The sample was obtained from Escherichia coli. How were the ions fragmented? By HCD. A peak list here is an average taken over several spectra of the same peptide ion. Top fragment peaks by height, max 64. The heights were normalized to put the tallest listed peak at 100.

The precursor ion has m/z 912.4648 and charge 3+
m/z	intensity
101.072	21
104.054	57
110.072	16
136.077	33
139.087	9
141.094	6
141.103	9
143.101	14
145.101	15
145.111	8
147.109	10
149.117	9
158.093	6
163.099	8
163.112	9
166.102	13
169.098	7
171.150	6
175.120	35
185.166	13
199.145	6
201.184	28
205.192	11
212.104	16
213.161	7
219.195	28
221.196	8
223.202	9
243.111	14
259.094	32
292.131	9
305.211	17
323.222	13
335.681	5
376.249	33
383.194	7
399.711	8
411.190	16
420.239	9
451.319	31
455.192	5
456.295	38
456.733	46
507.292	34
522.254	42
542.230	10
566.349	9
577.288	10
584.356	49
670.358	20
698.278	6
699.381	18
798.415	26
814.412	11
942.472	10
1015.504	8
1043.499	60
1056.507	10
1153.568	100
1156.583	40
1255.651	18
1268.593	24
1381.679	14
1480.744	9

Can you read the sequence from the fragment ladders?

The precursor appears at m/z 912.4648 with charge 3+; its neutral mass is 2734.373 Da.

y series, C-terminal end first, starting from the mass of water plus a proton (19.018):
y1 175.120: +156.102 = R
y 456.295: +281.175 = an unassigned stretch
y 584.356: +128.061 = Q
y 699.381: +115.025 = D
y 814.412: +115.031 = D
y 942.472: +128.060 = Q
y 1056.507: +114.035 = N
y 1153.568: +97.061 = P
y 1268.593: +115.025 = D
y 1381.679: +113.086 = L/I
y 1480.744: +99.065 = V
Between the last y ion and the whole peptide (MH+): 1254.64 = an unassigned stretch

b series (read from the N-terminus; start 1.007, a proton):
b1 376.249: +375.242 = A with the terminal +304.21
b2 507.292: +131.043 = M
b3 670.358: +163.066 = Y
b4 798.415: +128.057 = Q
b6 1043.499: +245.084 = possibly M + N
b7 1156.583: +113.084 = L/I
b8 1255.651: +99.068 = V

So far the sequence reads [+304.2054]-AMYQ[gap 245.084]LVVLDPNQDDQ[gap 281.175]R, with masses in place of the unread parts. L stands for leucine or isoleucine, which have the same mass.

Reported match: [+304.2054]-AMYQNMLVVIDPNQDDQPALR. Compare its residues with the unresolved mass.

The gap of 245.084 is NM, calculated 245.083.
The gap of 281.175 is PAL, calculated 281.174.
Peptide mass: 2734.373 Da (calculated).

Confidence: 0.99
Fragment matches: 101.07 -> imm. Q, 104.05 -> imm. M, 136.08 -> imm. Y, 141.10 -> internal PA-CO, 158.09 -> y1-NH3, 169.10 -> internal PA, 171.15 -> internal VV-CO, 175.12 -> y1, 185.17 -> internal LV-CO, 199.15 -> internal VV, 212.10 -> internal PN, 213.16 -> internal LV, 243.11 -> internal QN, 292.13 -> internal YQ, 305.21 -> tag ion, 376.25 -> b1, 455.19 -> internal DPNQ, 456.30 -> y4, 507.29 -> b2, 577.29 -> y10++, 584.36 -> y5, 670.36 -> b3, 698.28 -> internal PNQDDQ, 699.38 -> y6, 798.42 -> b4, 814.41 -> y7, 942.47 -> y8, 1015.50 -> a6, 1043.50 -> b6, 1056.51 -> y9, 1153.57 -> y10, 1156.58 -> b7, 1255.65 -> b8, 1268.59 -> y11, 1381.68 -> y12, 1480.74 -> y13